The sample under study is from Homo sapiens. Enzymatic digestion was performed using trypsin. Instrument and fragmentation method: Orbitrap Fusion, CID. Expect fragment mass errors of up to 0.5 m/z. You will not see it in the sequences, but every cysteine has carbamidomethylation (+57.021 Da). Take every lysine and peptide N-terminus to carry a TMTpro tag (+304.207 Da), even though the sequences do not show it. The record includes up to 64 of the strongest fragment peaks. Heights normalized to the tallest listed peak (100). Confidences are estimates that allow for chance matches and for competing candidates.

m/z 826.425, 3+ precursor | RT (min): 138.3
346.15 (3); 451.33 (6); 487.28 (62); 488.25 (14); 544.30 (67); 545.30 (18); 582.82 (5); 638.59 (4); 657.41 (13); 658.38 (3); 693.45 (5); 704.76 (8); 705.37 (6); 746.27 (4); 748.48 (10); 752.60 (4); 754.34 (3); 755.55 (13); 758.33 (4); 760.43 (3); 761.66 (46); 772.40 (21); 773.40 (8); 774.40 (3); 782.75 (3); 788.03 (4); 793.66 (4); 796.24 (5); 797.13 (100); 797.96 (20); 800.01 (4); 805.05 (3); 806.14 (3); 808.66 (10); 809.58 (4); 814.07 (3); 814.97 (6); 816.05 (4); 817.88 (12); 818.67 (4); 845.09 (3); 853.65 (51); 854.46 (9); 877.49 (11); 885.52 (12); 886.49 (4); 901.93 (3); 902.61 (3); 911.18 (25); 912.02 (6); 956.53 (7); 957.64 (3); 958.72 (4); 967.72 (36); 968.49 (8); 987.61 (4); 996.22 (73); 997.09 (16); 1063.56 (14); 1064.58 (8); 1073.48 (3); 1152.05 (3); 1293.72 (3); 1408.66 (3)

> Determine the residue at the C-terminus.
R = arginine.

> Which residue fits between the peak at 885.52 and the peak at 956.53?
The spacing comes out at 71.01. That corresponds to alanine (A), residue mass 71.04.

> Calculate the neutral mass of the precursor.
Computed: 2476.253 Da. Method: (m/z − 1.00728) × 3.

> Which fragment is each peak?
487.28 y4 | 544.30 y5 +G | 657.41 y6 +L | 772.40 y7 +D | 885.52 y8 +L | 956.53 y9 +A | 748.48 b5 | 877.49 b6 +E | 1063.56 b7 +W | 1293.72 b9 +TE | 1408.66 b10 +D | 704.76 b10^2 | 761.66 b11^2 +L | 797.13 b12^2 +A | 853.65 b13^2 +L | 911.18 b14^2 +D | 967.72 b15^2 +L | 996.22 b16^2 +G | 1152.05 b19^2 +PQS | 754.34 y7-H2O | 788.03 b12-H2O^2 | 901.93 b14-H2O^2 | 488.25 y4+i | 545.30 y5+i | 658.38 y6+i | 773.40 y7+i | 886.49 y8+i | 957.64 y9+i | 1064.58 b7+i

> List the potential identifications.
AGSEVEWTEDLALDLGPQSR
ID confidence: 99%

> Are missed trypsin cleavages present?
None were missed.